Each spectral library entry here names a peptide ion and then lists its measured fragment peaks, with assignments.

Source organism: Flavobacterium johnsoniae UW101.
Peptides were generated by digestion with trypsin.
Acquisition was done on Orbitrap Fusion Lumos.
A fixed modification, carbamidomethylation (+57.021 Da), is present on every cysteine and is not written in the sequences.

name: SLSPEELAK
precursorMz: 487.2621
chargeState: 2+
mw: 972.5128
#	M/Z	rel_int %	label
1	103.9819	2
2	106.8628	3
3	110.0707	5
4	111.7422	3
5	113.5115	2
6	119.6693	3
7	120.2408	3
8	126.0147	3
9	126.3008	3
10	129.1016	13	y1-H2O
11	129.2799	3
12	130.0856	7	y1-NH3
13	136.0750	4
14	136.6853	3
15	147.1121	10	y1
16	156.1870	3
17	157.0962	5
18	173.1194	5
19	173.1279	100	a2
20	175.1183	17
21	201.1227	37	b2
22	207.6558	3
23	214.4528	3
24	227.1017	8	internal-PE
25	229.1179	5
26	247.1284	4
27	255.2505	3
28	279.2829	3
29	288.1557	6	b3
30	294.1435	6
31	312.1771	6
32	322.1391	8
33	331.2346	6	y3
34	343.6889	19	y6²⁺
35	356.1445	11	internal-PEE
36	387.2057	5	y7²⁺
37	416.1461	3
38	425.2617	17
39	443.1784	5	internal-SPEE
40	460.2756	7	y4
41	519.7834	4
42	528.2629	6
43	554.3041	17
44	556.2612	6
45	589.3198	6	y5
46	607.2260	4
47	610.2866	5
48	653.3713	18
49	686.3707	34	y6
50	773.4028	44	y7
51	861.4184	25
$$$$
Probability: 0.99

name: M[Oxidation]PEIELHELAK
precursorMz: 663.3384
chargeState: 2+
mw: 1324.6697
#	M/Z	rel_int %	label
1	120.0802	45
2	129.1017	100	y1-H2O
3	130.0857	29	y1-NH3
4	147.1123	73	y1
5	178.2190	14
6	181.0967	23	b2-CH4SO
7	215.1386	26
8	217.0983	17	a2
9	218.1495	35	y2
10	226.1183	13
11	244.1286	17
12	245.0944	35	b2
13	247.8793	13
14	258.1073	15
15	262.1177	16
16	280.7030	13
17	300.1551	22
18	304.2219	13
19	305.1817	22
20	310.1394	22	b3-CH4SO
21	322.1732	13
22	333.1552	14
23	374.1375	24	b3
24	377.5945	13
25	380.1909	15	internal-ELH
26	385.6557	14
27	401.7060	14
28	460.7781	12
29	466.2268	28
30	522.7733	13
31	549.8164	23
32	558.3250	30
33	589.8215	21	y10²⁺
34	597.3323	25	y5
35	608.8179	18
36	622.3235	17
37	631.3427	67	parent-CH4SO²⁺
38	653.8225	19
39	654.3381	23	parent-H2O²⁺
40	654.8790	35
41	681.3064	19
42	687.3650	19
43	710.4214	41	y6
44	714.3615	17
45	721.8552	21
46	764.8215	14
47	773.4238	20
48	775.4202	17
49	778.3948	21
50	778.8952	25
51	780.3775	17
52	786.4301	31
53	827.9312	18
54	837.4186	16
55	839.4581	36	y7
56	861.4243	20
57	867.4084	51
58	902.4475	14
59	914.5263	31
60	952.5447	47	y8
61	1063.5812	18	y9-H2O
62	1081.5417	23
63	1084.6307	26
64	1196.5527	34
$$$$
Probability: 0.99